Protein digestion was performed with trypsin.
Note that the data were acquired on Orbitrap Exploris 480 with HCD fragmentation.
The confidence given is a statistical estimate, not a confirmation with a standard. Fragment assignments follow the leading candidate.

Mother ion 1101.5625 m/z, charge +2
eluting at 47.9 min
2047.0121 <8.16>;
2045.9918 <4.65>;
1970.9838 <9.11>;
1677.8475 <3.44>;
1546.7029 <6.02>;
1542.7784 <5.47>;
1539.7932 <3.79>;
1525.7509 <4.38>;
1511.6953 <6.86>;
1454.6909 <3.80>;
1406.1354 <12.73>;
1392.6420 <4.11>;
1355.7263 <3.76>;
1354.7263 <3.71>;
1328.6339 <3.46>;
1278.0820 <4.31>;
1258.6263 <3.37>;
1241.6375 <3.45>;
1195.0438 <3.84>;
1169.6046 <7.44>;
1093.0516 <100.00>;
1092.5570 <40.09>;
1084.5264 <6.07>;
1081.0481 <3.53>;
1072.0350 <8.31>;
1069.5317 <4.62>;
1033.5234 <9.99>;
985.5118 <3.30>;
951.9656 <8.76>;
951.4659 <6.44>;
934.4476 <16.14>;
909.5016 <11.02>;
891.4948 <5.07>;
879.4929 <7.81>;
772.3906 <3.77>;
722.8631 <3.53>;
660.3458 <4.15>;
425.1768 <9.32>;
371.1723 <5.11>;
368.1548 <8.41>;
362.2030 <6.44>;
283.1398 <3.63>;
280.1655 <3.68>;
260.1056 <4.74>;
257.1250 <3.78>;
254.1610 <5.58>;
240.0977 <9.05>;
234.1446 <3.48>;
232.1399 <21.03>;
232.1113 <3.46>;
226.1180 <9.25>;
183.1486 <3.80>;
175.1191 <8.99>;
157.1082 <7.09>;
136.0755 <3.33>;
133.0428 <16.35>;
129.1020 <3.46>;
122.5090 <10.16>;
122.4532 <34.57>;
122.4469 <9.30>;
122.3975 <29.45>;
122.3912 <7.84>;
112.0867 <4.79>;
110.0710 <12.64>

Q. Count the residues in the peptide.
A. A total of 19 residues.

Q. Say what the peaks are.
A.
175.1191 y(1)
232.1399 y(2)
660.3458 y(5)
1169.6046 y(10)
1525.7509 y(14)
254.1610 b(2)
1033.5234 b(9)
1258.6263 b(11)
1542.7784 b(14)
1970.9838 b(17)
157.1082 y(1)-H2O
1092.5570 p-H2O++
1093.0516 p-NH3++
283.1398 int. PQG
112.0867 imm R-NH3
136.0755 imm Y

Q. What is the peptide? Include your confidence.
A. RPFYLAGNNPQGQVWIEGR
Reliability: secure